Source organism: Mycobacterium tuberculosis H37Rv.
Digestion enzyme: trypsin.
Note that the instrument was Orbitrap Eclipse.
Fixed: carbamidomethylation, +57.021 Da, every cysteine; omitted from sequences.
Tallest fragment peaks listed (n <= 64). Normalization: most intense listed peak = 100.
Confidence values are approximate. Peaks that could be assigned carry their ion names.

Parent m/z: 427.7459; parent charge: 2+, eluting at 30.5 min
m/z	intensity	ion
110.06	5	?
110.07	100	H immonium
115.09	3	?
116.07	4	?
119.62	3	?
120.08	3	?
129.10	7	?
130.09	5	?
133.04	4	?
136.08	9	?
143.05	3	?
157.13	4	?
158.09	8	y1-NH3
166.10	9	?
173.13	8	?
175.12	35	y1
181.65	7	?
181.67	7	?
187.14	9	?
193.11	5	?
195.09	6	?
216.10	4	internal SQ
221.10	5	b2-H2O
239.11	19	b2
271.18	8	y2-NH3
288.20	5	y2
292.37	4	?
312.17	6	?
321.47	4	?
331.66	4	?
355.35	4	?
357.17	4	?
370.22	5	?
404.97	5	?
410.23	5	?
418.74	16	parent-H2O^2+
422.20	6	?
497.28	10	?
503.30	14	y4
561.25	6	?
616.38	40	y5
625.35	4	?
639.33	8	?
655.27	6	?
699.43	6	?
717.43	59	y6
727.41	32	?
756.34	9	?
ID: HTLSQLR 99%
PTMs: none
Molecular formula: C36H63N13O11
Precursor error: +0.3 ppm
Explained intensity: 58%
Backbone bonds with an ion: 5 of 6
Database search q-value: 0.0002
Protein: Oxygen sensor histidine kinase response regulator DevS/DosS (devS, P9WGK3)
Residues: 20-26
Species: Mycobacterium tuberculosis
Order not shown by the fragments: S4-Q5